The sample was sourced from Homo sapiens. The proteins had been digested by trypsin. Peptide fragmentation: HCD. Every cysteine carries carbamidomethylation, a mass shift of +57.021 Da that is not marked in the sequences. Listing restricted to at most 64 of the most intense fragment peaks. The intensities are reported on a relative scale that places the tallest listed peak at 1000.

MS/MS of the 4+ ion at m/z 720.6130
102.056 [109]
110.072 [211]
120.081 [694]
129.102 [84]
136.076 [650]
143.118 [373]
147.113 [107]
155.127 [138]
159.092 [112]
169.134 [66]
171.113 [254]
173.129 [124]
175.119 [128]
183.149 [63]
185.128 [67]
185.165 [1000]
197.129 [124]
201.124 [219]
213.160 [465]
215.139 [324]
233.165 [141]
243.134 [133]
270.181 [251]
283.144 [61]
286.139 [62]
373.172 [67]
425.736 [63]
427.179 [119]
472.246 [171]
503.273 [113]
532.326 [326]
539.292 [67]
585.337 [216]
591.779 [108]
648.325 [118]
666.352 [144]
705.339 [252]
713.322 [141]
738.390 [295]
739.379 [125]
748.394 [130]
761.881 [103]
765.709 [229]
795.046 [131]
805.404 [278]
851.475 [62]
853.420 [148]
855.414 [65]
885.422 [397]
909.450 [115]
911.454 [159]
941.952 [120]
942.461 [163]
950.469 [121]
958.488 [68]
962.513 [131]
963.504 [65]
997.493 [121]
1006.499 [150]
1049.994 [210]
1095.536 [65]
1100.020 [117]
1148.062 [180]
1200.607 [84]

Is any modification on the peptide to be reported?
Yes. To report: oxidation on M18.

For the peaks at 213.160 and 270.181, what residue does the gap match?
A gap of 57.021 fits glycine (G), residue mass 57.021.

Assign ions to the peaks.
a2: 185.17
imm(F): 120.08
b2: 213.16
y14^2: 885.42
int LG-CO: 143.12
y4: 532.33
int EL-CO: 215.14
y13^2: 805.40
int LG: 171.11
y11^2: 705.34
b3: 270.18
y19^3: 765.71
int SL: 201.12
imm(H): 110.07
y17^2: 1049.99
y19^2: 1148.06
y15^2 13C: 942.46
y14-CH4SO^2: 853.42
int EL: 243.13
y1: 175.12
int SL-CO: 173.13
int PV: 197.13
y15^2: 941.95
y10^2: 648.33
imm(E): 102.06
y9^2: 591.78
y12^2: 761.88
int GIDS: 373.17
int PV-CO: 169.13
int GID: 286.14

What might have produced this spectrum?
VLGIDSPVSELCSLNINM[Oxidation]HHDPFLR, probability 0.99